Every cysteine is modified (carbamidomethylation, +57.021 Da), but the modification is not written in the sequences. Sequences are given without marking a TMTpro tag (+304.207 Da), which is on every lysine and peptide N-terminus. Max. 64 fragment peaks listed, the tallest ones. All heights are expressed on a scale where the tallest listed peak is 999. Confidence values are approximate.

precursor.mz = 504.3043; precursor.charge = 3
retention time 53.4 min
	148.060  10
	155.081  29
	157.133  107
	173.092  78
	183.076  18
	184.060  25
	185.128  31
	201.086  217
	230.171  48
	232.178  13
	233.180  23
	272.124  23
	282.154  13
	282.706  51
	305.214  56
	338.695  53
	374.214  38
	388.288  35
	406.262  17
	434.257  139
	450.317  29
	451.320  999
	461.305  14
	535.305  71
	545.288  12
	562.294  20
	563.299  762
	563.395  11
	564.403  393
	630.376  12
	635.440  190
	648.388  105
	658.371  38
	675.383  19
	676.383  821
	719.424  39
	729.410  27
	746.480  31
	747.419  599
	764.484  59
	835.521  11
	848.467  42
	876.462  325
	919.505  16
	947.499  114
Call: EELAEALK
Estimated confidence: confident, 99%
Mods: only the fixed ones | Theoretical neutral mass: 1509.8900 Da | Mass error: +0.7 ppm | Organism: Homo sapiens
Fragment annotation:
mz,ion
451.320,y(1)
676.383,b(3)
563.299,b(2)
747.419,b(4)
564.403,y(2)
876.462,b(5)
201.086,internal-AE
635.440,y(3)
434.257,b(1)
947.499,b(6)
157.133,internal-LA-28
648.388,a(3)
173.092,internal-AE-28
535.305,a(2)
764.484,y(4)
305.214,intact tag
282.706,y(2)^2
848.467,a(5)
719.424,a(4)
658.371,b(3)-18
185.128,internal-LA
729.410,b(4)-18
272.124,internal-AEA
183.076,internal-AE-18
406.262,a(1)
919.505,a(6)
545.288,b(2)-18
835.521,y(5)

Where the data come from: The material is from Homo sapiens. Experimental condition: material: cells. Proteins were digested with trypsin. Fragmentation mode: HCD.